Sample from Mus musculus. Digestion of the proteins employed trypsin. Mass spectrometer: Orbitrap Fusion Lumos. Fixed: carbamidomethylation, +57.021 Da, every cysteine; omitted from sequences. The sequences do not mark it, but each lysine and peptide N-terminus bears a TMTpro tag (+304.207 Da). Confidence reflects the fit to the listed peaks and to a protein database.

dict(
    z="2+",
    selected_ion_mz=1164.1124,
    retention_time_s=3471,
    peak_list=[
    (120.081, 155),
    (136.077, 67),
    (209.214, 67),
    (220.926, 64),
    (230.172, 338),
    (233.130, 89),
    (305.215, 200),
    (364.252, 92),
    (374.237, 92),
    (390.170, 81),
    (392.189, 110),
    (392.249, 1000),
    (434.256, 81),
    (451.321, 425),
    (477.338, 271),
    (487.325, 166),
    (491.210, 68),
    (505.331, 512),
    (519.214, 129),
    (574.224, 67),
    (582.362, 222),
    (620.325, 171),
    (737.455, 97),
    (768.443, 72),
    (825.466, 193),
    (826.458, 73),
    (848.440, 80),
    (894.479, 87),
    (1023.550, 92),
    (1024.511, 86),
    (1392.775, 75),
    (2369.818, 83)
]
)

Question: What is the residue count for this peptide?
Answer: A total of 14 residues.

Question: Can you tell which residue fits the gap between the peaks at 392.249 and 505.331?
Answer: The match is leucine or isoleucine (L/I): gap 113.082, residue mass 113.084.

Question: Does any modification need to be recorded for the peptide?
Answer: Negative.

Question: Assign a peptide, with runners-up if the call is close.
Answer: SIPYEEFFGQGWMK
Chance of being right: 0.99

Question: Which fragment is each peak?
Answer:
mz,ion
451.32,y(1)
582.36,y(2)
768.44,y(3)
825.47,y(4)
392.25,b(1)
505.33,b(2)
487.33,b(2)-H2O
364.25,a(1)
477.34,a(2)
390.17,int. PYE
519.21,int. PYEE
120.08,immonium F
136.08,immonium Y
305.22,tag ion

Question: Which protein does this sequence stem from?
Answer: Ras-specific guanine nucleotide-releasing factor 1 (Rasgrf1, P27671), residues 1045 to 1058 (other genes whose proteins hold it: 1).